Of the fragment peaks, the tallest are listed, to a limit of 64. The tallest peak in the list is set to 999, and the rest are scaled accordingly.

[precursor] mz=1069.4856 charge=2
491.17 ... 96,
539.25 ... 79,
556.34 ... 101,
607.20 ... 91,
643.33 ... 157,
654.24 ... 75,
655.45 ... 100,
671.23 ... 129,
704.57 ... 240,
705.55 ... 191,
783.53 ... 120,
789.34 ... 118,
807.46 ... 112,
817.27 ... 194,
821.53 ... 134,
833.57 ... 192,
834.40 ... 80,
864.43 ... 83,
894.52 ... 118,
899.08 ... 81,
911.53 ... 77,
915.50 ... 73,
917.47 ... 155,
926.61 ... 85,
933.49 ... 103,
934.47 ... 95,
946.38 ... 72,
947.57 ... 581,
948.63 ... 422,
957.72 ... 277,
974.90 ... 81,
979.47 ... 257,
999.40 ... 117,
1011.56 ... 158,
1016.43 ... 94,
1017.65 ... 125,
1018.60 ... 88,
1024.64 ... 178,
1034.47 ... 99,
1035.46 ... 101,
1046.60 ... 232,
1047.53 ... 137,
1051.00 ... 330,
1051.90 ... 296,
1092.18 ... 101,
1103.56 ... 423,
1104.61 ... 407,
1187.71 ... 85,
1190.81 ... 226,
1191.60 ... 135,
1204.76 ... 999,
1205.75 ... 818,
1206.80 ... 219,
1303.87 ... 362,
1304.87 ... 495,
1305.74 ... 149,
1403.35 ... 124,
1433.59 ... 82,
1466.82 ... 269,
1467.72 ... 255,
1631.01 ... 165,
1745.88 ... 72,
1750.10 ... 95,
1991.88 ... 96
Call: YDNDYYVTGVN[+0.9840]ESNATALK (0.75) / YDNDYYVTGVNESNATALK as its M+1 isotope (0.05) / YDNDYYVTGVNESN[+0.9840]ATALK (0.05)
Source protein: LPXTG-motif cell wall anchor domain-containing protein/fimbrial isopeptide formation D2 domain-containing protein (SAMN02745229_01516, A0A1M5YIL5)
Location: 99-117
Taxon: Butyrivibrio fibrisolvens
Ions assigned, taking the likeliest candidate: y7 (704.57); y8 (833.57); y9 (948.63); y12 (1205.75); y13 (1304.87); y15 (1631.01); y16 (1745.88); b5 (671.23); b7 (933.49); b8 (1034.47); b10 (1190.81); b18 (1991.88); y12-H2O (1187.71); b4-NH3 (491.17); b5-NH3 (654.24); b6-NH3 (817.27); b7-H2O (915.50); b8-H2O (1016.43); b8-NH3 (1017.65); a5 (643.33); b8-NH3 iso1 (1018.60); y12 iso1 (1206.80)

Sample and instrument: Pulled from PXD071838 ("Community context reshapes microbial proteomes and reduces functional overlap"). Seven gut bacterial species were grown in YCFA medium with wheat straw fiber or fructose as single cultures, pairwise cultures and four-member consortia to test how community partners reshape each species' proteome. Cell pellets and culture supernatants were profiled by GeLC-MS/MS or fractionated shotgun proteomics. Proteolysis was carried out with trypsin. For these spectra the fragmentation method was CID. Fragment m/z values are accurate only to about 0.5.